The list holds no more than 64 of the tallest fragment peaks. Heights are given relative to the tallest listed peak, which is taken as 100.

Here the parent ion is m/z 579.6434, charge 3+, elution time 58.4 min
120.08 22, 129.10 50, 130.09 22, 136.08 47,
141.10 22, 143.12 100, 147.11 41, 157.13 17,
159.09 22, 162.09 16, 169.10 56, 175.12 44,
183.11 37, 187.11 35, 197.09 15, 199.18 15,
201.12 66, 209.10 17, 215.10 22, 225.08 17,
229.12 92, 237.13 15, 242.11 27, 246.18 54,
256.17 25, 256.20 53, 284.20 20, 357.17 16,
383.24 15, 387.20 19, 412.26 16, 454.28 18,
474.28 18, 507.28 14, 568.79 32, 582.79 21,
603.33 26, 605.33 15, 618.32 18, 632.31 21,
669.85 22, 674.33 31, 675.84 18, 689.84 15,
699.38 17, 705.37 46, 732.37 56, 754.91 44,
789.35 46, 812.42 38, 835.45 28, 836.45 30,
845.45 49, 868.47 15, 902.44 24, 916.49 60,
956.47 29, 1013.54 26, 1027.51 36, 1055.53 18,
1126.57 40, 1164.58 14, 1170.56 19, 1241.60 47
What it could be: {"IDVAEELDRLEAHVK": "confident, 99%"}
Modified residues: none | Intensity explained: 26% | Bonds covered: 9 of 14 | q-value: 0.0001 | Protein match: Endoribonuclease YicC (yicC, P23839) | Measured neutral mass: 1735.908 Da | Residues whose order the peaks leave open: E6-E11
Identified fragments: 147.11 [y1 +K] | 246.18 [y2 +V] | 383.24 [y3 +H] | 454.28 [y4 +A] | 605.33 [y10(2+)] | 669.85 [y11(2+) +E] | 705.37 [y12(2+) +A] | 754.91 [y13(2+) +V] | 812.42 [y14(2+) +D] | 229.12 [b2 +ID] | 129.10 [y1-18] | 130.09 [y1-17] | 201.12 [a2]

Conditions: The sample comes from Escherichia coli. Enzymatic digestion was performed using trypsin. For these measurements the instrument was Q Exactive and fragmentation was done by HCD.